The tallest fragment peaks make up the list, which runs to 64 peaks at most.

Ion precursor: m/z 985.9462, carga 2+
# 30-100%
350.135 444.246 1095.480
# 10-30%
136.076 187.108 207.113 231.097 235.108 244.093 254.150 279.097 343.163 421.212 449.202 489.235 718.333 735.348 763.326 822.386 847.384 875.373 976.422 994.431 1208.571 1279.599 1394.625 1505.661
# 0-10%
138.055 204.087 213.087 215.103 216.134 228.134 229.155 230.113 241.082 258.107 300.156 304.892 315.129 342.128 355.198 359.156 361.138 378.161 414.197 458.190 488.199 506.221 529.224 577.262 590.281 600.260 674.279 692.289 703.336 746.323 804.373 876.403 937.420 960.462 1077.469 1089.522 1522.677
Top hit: AYDVQDALTGDSKTQEET [99%]
PTMs: none; Calculated mass: 1969.8753 Da; Matched intensity: 72%; Backbone bonds with an ion: 10 of 17; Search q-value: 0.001; Residues whose order the peaks leave open: A1-Y2, G10-D11, K13-T18
Identified fragments:
- 136.08: immonium Y
- 187.11: int(DV-CO)
- 207.11: a2
- 215.10: int(DV)
- 216.13: int(SK)
- 228.13: int(VQ)
- 230.11: int(TQ)
- 231.10: y2-H2O
- 235.11: b2
- 244.09: int(QD)
- 258.11: int(QE)
- 279.10: int(YD)
- 300.16: int(DAL)
- 315.13: int(QDA)
- 343.16: int(DVQ)
- 350.14: b3
- 359.16: int(TQE)
- 361.14: int(TGDS)
- 414.20: int(VQDA)
- 449.20: b4
- 458.19: int(DVQD)
- 488.20: y4-H2O
- 506.22: int(YDVQ)
- 577.26: b5
- 674.28: b6-H2O
- 692.29: b6
- 735.35: y6
- 763.33: b7
- 804.37: y7-H2O
- 822.39: y7
- 876.40: b8
- 976.42: y9-H2O
- 994.43: y9
- 1077.47: y10-H2O
- 1095.48: y10
- 1208.57: y11
- 1279.60: y12
- 1394.63: y13
- 1505.66: y14-NH3
- 1522.68: y14

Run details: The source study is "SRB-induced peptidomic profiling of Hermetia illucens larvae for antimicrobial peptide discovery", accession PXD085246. The sample derives from Hermetia illucens. Conditions of this sample: material: whole larvae; time: fifth-instar larvae, 24 h after challenge; treatment: untreated control; extract: 8 M urea lysate, ultrafiltration filtrate (peptides). No protease was added before measurement. For these measurements the instrument was Q Exactive HF-X and fragmentation was done by HCD.